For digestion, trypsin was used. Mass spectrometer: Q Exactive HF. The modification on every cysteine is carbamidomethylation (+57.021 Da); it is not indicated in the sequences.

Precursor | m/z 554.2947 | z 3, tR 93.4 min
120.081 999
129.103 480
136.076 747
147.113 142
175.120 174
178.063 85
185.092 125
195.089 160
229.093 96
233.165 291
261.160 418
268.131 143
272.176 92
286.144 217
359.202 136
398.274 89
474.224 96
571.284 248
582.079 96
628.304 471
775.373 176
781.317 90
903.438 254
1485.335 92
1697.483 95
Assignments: [(120.081, "imm(F)"), (175.120, "y1"), (185.092, "internal-PS"), (233.165, "a2"), (261.160, "b2"), (272.176, "y2"), (286.144, "y5²⁺"), (359.202, "y3"), (474.224, "y4"), (571.284, "y5"), (628.304, "y6"), (775.373, "y7"), (903.438, "y9")]
What it could be:
- IFVPSTIGAFGPDSPR (very high, 99%)
Modified residues: none | Chemical formula: C77H117N19O22 | Theoretical neutral mass: 1659.8621 Da | Cleavages seen: 9 of 15 | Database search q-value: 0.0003 | Measured neutral mass: 1659.862 Da